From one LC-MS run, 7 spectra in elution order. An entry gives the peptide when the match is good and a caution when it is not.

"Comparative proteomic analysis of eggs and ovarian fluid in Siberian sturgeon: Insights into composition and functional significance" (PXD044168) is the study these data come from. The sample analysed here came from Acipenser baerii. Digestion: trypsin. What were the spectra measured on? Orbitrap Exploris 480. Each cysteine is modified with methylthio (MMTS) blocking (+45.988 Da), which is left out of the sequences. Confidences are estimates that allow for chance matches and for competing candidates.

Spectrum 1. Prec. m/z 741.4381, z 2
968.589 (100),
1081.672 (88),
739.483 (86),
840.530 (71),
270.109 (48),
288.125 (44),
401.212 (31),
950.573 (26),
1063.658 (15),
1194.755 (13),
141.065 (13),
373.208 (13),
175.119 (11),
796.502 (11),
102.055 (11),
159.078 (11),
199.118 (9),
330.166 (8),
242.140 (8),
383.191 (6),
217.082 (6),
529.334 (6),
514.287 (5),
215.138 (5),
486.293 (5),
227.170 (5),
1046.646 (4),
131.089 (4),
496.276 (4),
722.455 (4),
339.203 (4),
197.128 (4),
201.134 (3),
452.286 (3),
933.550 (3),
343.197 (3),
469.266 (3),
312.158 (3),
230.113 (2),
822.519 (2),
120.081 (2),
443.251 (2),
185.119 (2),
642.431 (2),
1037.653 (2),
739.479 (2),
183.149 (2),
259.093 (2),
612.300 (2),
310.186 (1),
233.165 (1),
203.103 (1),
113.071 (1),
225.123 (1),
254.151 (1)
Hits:
* ASEILQTPIQLIR (99%)
Protein: Vitellogenin (EOD39_12989, A0A662YPP2)
What each peak is:
968.589 (100) = y8,
1081.672 (88) = y9,
739.483 (86) = y6,
840.530 (71) = y7,
270.109 (48) = b3-H2O,
288.125 (44) = unknown,
401.212 (31) = unknown,
950.573 (26) = y8-H2O,
1063.658 (15) = y9-H2O,
1194.755 (13) = y10,
141.065 (13) = b2-H2O,
373.208 (13) = unknown,
175.119 (11) = y1,
796.502 (11) = unknown,
102.055 (11) = immonium E,
159.078 (11) = b2,
199.118 (9) = unknown,
330.166 (8) = int(SEI),
242.140 (8) = unknown,
383.191 (6) = b4-H2O,
217.082 (6) = int(SE),
529.334 (6) = unknown,
514.287 (5) = b5,
215.138 (5) = unknown,
486.293 (5) = a5,
227.170 (5) = unknown,
1046.646 (4) = unknown,
131.089 (4) = unknown,
496.276 (4) = b5-H2O,
722.455 (4) = y6-NH3,
339.203 (4) = int(PIQ),
197.128 (4) = unknown,
201.134 (3) = unknown,
452.286 (3) = int(PIQL),
933.550 (3) = unknown,
343.197 (3) = int(LQT),
469.266 (3) = unknown,
312.158 (3) = int(SEI-H2O),
230.113 (2) = int(QT),
822.519 (2) = y7-H2O,
120.081 (2) = unknown,
443.251 (2) = int(SEIL),
185.119 (2) = unknown,
642.431 (2) = y5,
1037.653 (2) = unknown,
739.479 (2) = unknown,
183.149 (2) = unknown,
259.093 (2) = unknown,
612.300 (2) = unknown,
310.186 (1) = unknown,
233.165 (1) = unknown,
203.103 (1) = unknown,
113.071 (1) = unknown,
225.123 (1) = unknown,
254.151 (1) = unknown

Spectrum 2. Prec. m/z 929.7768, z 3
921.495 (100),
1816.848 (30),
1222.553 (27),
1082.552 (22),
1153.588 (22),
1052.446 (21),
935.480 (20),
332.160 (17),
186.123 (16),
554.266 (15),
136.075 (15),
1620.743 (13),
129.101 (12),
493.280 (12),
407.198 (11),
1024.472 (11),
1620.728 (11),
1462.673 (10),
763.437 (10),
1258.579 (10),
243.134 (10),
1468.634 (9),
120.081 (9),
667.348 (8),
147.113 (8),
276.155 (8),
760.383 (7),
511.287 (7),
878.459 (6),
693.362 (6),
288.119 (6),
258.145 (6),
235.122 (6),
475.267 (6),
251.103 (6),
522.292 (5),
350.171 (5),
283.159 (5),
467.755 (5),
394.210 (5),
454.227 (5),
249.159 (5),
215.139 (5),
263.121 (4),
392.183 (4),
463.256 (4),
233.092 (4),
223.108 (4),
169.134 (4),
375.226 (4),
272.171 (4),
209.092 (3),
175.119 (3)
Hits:
* YSVLYIDNPVGTGFSFTDDDKGFAR isolated at M+3 (75%)
* YSVLYIDN[+0.9840]PVGTGFSFTDDDKGFAR isolated at M+2 (15%)
The extra dalton could be deamidation or an isotope peak.
Protein: Probable serine carboxypeptidase CPVL (CPVL, A0AAD8GEW1)
What each peak is (first sequence):
921.495 (100) = unknown,
1816.848 (30) = y17,
1222.553 (27) = unknown,
1082.552 (22) = unknown,
1153.588 (22) = unknown,
1052.446 (21) = unknown,
935.480 (20) = unknown,
332.160 (17) = b3-H2O,
186.123 (16) = unknown,
554.266 (15) = unknown,
136.075 (15) = immonium Y,
1620.743 (13) = unknown,
129.101 (12) = unknown,
493.280 (12) = unknown,
407.198 (11) = unknown,
1024.472 (11) = y9,
1620.728 (11) = y15,
1462.673 (10) = y13,
763.437 (10) = unknown,
1258.579 (10) = y11,
243.134 (10) = unknown,
1468.634 (9) = unknown,
120.081 (9) = immonium F,
667.348 (8) = unknown,
147.113 (8) = unknown,
276.155 (8) = unknown,
760.383 (7) = unknown,
511.287 (7) = unknown,
878.459 (6) = unknown,
693.362 (6) = y6,
288.119 (6) = unknown,
258.145 (6) = int(VGT),
235.122 (6) = unknown,
475.267 (6) = unknown,
251.103 (6) = b2,
522.292 (5) = unknown,
350.171 (5) = b3,
283.159 (5) = unknown,
467.755 (5) = unknown,
394.210 (5) = unknown,
454.227 (5) = unknown,
249.159 (5) = unknown,
215.139 (5) = unknown,
263.121 (4) = unknown,
392.183 (4) = int(YID),
463.256 (4) = b4,
233.092 (4) = b2-H2O,
223.108 (4) = a2,
169.134 (4) = unknown,
375.226 (4) = unknown,
272.171 (4) = unknown,
209.092 (3) = unknown,
175.119 (3) = y1

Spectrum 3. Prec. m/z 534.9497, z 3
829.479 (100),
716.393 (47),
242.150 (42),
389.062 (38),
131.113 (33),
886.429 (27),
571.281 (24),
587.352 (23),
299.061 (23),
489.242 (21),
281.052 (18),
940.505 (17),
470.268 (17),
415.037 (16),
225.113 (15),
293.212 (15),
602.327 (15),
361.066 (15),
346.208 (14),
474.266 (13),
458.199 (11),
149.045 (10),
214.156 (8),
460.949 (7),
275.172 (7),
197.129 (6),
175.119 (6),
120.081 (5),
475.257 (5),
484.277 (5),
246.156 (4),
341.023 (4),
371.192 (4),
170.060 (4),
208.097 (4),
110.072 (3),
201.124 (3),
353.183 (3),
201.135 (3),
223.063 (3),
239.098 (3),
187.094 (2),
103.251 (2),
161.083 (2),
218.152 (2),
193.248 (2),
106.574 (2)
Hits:
* ARDDLISDLLNEAR isolated at M+2 (99%)
What each peak is:
829.479 (100) = unknown,
716.393 (47) = unknown,
242.150 (42) = unknown,
389.062 (38) = unknown,
131.113 (33) = unknown,
886.429 (27) = b8,
571.281 (24) = b5,
587.352 (23) = unknown,
299.061 (23) = unknown,
489.242 (21) = y4,
281.052 (18) = unknown,
940.505 (17) = unknown,
470.268 (17) = unknown,
415.037 (16) = unknown,
225.113 (15) = unknown,
293.212 (15) = unknown,
602.327 (15) = y5,
361.066 (15) = unknown,
346.208 (14) = unknown,
474.266 (13) = unknown,
458.199 (11) = b4,
149.045 (10) = unknown,
214.156 (8) = unknown,
460.949 (7) = unknown,
275.172 (7) = unknown,
197.129 (6) = unknown,
175.119 (6) = y1,
120.081 (5) = unknown,
475.257 (5) = unknown,
484.277 (5) = unknown,
246.156 (4) = y2,
341.023 (4) = unknown,
371.192 (4) = unknown,
170.060 (4) = unknown,
208.097 (4) = unknown,
110.072 (3) = unknown,
201.124 (3) = unknown,
353.183 (3) = unknown,
201.135 (3) = unknown,
223.063 (3) = unknown,
239.098 (3) = unknown,
187.094 (2) = unknown,
103.251 (2) = unknown,
161.083 (2) = unknown,
218.152 (2) = unknown,
193.248 (2) = unknown,
106.574 (2) = unknown

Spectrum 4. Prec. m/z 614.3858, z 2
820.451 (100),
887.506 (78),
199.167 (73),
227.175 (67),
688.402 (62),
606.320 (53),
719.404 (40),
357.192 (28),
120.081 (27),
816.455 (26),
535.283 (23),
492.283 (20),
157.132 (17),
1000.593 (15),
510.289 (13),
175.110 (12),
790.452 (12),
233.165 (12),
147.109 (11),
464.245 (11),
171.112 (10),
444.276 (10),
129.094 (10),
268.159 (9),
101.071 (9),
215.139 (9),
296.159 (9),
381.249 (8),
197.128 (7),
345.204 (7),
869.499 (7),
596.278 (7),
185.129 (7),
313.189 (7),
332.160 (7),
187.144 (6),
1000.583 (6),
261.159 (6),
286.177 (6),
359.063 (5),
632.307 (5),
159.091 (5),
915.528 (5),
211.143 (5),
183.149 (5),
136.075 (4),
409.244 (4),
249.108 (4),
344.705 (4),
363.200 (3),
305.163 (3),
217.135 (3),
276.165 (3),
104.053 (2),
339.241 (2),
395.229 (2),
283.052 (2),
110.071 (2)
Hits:
* LLLPTPFSPLK isolated at M+2 (98%)
Protein: NIPSNAP domain-containing protein (AOXY_G352, A0AAD8GJT1)
What each peak is:
820.451 (100) = unknown,
887.506 (78) = unknown,
199.167 (73) = unknown,
227.175 (67) = b2,
688.402 (62) = y6,
606.320 (53) = unknown,
719.404 (40) = unknown,
357.192 (28) = unknown,
120.081 (27) = immonium F,
816.455 (26) = unknown,
535.283 (23) = unknown,
492.283 (20) = unknown,
157.132 (17) = unknown,
1000.593 (15) = unknown,
510.289 (13) = unknown,
175.110 (12) = unknown,
790.452 (12) = unknown,
233.165 (12) = unknown,
147.109 (11) = unknown,
464.245 (11) = unknown,
171.112 (10) = unknown,
444.276 (10) = y4,
129.094 (10) = unknown,
268.159 (9) = unknown,
101.071 (9) = unknown,
215.139 (9) = unknown,
296.159 (9) = unknown,
381.249 (8) = unknown,
197.128 (7) = unknown,
345.204 (7) = y6²⁺ 13C,
869.499 (7) = unknown,
596.278 (7) = unknown,
185.129 (7) = unknown,
313.189 (7) = unknown,
332.160 (7) = unknown,
187.144 (6) = unknown,
1000.583 (6) = unknown,
261.159 (6) = unknown,
286.177 (6) = unknown,
359.063 (5) = unknown,
632.307 (5) = unknown,
159.091 (5) = unknown,
915.528 (5) = unknown,
211.143 (5) = unknown,
183.149 (5) = unknown,
136.075 (4) = unknown,
409.244 (4) = unknown,
249.108 (4) = unknown,
344.705 (4) = y6²⁺,
363.200 (3) = unknown,
305.163 (3) = unknown,
217.135 (3) = unknown,
276.165 (3) = unknown,
104.053 (2) = unknown,
339.241 (2) = y3-H2O,
395.229 (2) = y7²⁺,
283.052 (2) = unknown,
110.071 (2) = unknown

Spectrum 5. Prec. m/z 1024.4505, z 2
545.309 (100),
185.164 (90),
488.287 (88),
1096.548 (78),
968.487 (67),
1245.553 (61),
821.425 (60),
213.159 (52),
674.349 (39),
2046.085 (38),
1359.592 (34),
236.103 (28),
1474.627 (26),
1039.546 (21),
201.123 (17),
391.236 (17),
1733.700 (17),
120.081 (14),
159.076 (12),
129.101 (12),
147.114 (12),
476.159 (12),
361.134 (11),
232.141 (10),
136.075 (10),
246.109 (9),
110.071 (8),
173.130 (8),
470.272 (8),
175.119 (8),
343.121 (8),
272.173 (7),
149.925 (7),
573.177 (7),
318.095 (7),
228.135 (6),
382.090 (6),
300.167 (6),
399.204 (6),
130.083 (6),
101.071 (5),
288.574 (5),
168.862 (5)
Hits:
* IVTGSDDNCGAFFEGPPFK isolated at M+1 (99%)
What each peak is:
545.309 (100) = y5,
185.164 (90) = a2,
488.287 (88) = y4,
1096.548 (78) = y10,
968.487 (67) = y8,
1245.553 (61) = y11,
821.425 (60) = y7,
213.159 (52) = b2,
674.349 (39) = y6,
2046.085 (38) = unknown,
1359.592 (34) = y12,
236.103 (28) = unknown,
1474.627 (26) = y13,
1039.546 (21) = unknown,
201.123 (17) = int(VT),
391.236 (17) = y3,
1733.700 (17) = y16,
120.081 (14) = immonium F,
159.076 (12) = int(TG),
129.101 (12) = y1-H2O,
147.114 (12) = y1,
476.159 (12) = unknown,
361.134 (11) = int(TGSD),
232.141 (10) = unknown,
136.075 (10) = unknown,
246.109 (9) = int(TGS),
110.071 (8) = unknown,
173.130 (8) = int(VT-CO),
470.272 (8) = unknown,
175.119 (8) = unknown,
343.121 (8) = unknown,
272.173 (7) = unknown,
149.925 (7) = unknown,
573.177 (7) = unknown,
318.095 (7) = int(SDD),
228.135 (6) = unknown,
382.090 (6) = unknown,
300.167 (6) = unknown,
399.204 (6) = int(GPPF),
130.083 (6) = unknown,
101.071 (5) = unknown,
288.574 (5) = unknown,
168.862 (5) = unknown

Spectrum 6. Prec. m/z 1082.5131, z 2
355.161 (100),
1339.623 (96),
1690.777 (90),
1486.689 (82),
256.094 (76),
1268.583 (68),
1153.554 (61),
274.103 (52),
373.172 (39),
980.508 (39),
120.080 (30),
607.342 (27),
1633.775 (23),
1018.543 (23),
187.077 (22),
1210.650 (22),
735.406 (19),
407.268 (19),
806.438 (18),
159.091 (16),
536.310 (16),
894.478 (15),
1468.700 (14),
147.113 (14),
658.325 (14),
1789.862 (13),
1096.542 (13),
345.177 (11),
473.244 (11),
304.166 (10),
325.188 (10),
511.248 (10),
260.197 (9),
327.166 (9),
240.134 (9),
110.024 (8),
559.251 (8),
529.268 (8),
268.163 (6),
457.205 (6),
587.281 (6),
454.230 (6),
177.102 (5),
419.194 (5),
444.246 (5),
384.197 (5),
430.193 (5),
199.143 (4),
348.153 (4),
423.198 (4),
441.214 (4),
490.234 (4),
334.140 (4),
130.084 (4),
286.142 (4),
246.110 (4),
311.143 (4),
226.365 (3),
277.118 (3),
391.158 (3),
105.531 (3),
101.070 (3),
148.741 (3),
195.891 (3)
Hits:
* DASVVGFFADGDSSAQ[+0.9840]AEFLK isolated at M+2 (80%)
* DASVVGFFADGDSSAQAEFLK isolated at M+3 (10%)
The extra dalton could be deamidation or an isotope peak.
What each peak is (first sequence):
355.161 (100) = b4-H2O,
1339.623 (96) = y13,
1690.777 (90) = y16,
1486.689 (82) = y14,
256.094 (76) = b3-H2O,
1268.583 (68) = y12,
1153.554 (61) = y11,
274.103 (52) = b3,
373.172 (39) = b4,
980.508 (39) = unknown,
120.080 (30) = immonium F,
607.342 (27) = y5,
1633.775 (23) = y15,
1018.543 (23) = unknown,
187.077 (22) = unknown,
1210.650 (22) = unknown,
735.406 (19) = unknown,
407.268 (19) = y3,
806.438 (18) = unknown,
159.091 (16) = unknown,
536.310 (16) = y4,
894.478 (15) = y8,
1468.700 (14) = y14-H2O,
147.113 (14) = y1,
658.325 (14) = b7-H2O,
1789.862 (13) = y17,
1096.542 (13) = y10,
345.177 (11) = a4,
473.244 (11) = unknown,
304.166 (10) = int(VGF),
325.188 (10) = unknown,
511.248 (10) = b6-H2O,
260.197 (9) = y2,
327.166 (9) = unknown,
240.134 (9) = unknown,
110.024 (8) = unknown,
559.251 (8) = unknown,
529.268 (8) = b6,
268.163 (6) = unknown,
457.205 (6) = unknown,
587.281 (6) = unknown,
454.230 (6) = b5-H2O,
177.102 (5) = unknown,
419.194 (5) = unknown,
444.246 (5) = unknown,
384.197 (5) = unknown,
430.193 (5) = unknown,
199.143 (4) = unknown,
348.153 (4) = unknown,
423.198 (4) = unknown,
441.214 (4) = unknown,
490.234 (4) = unknown,
334.140 (4) = int(FAD),
130.084 (4) = y1-NH3,
286.142 (4) = unknown,
246.110 (4) = a3,
311.143 (4) = unknown,
226.365 (3) = unknown,
277.118 (3) = int(EF),
391.158 (3) = unknown,
105.531 (3) = unknown,
101.070 (3) = unknown,
148.741 (3) = unknown,
195.891 (3) = unknown

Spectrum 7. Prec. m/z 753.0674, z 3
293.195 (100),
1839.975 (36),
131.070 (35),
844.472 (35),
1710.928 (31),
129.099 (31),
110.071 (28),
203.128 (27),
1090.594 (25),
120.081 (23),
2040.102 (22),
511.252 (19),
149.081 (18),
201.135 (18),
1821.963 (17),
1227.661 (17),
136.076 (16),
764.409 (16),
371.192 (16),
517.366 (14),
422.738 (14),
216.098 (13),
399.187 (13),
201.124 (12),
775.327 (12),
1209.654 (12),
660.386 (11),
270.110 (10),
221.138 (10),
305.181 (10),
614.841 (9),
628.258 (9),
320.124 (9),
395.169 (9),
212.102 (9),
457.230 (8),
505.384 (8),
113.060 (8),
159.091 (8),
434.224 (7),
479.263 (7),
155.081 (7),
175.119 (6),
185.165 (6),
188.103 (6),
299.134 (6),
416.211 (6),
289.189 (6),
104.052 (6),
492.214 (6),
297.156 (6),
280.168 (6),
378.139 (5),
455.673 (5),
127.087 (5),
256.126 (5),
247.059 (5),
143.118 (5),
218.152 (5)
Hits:
* QSTVEALGELHTTIDLIESAK isolated at M+2 (90%)
Protein: Perilipin (EOD39_15891, A0A444V758)
What each peak is:
293.195 (100) = unknown,
1839.975 (36) = y17,
131.070 (35) = unknown,
844.472 (35) = unknown,
1710.928 (31) = y16,
129.099 (31) = unknown,
110.071 (28) = immonium H,
203.128 (27) = unknown,
1090.594 (25) = y10,
120.081 (23) = unknown,
2040.102 (22) = y19,
511.252 (19) = unknown,
149.081 (18) = unknown,
201.135 (18) = unknown,
1821.963 (17) = b17,
1227.661 (17) = y11,
136.076 (16) = unknown,
764.409 (16) = unknown,
371.192 (16) = int(EALG),
517.366 (14) = unknown,
422.738 (14) = unknown,
216.098 (13) = b2,
399.187 (13) = b4-NH3,
201.124 (12) = y2-NH3,
775.327 (12) = unknown,
1209.654 (12) = y11-H2O,
660.386 (11) = y6,
270.110 (10) = unknown,
221.138 (10) = unknown,
305.181 (10) = y3,
614.841 (9) = unknown,
628.258 (9) = unknown,
320.124 (9) = unknown,
395.169 (9) = unknown,
212.102 (9) = unknown,
457.230 (8) = unknown,
505.384 (8) = unknown,
113.060 (8) = unknown,
159.091 (8) = unknown,
434.224 (7) = y4,
479.263 (7) = unknown,
155.081 (7) = unknown,
175.119 (6) = unknown,
185.165 (6) = unknown,
188.103 (6) = a2,
299.134 (6) = b3-H2O,
416.211 (6) = b4,
289.189 (6) = unknown,
104.052 (6) = unknown,
492.214 (6) = unknown,
297.156 (6) = unknown,
280.168 (6) = unknown,
378.139 (5) = unknown,
455.673 (5) = unknown,
127.087 (5) = unknown,
256.126 (5) = unknown,
247.059 (5) = unknown,
143.118 (5) = unknown,
218.152 (5) = y2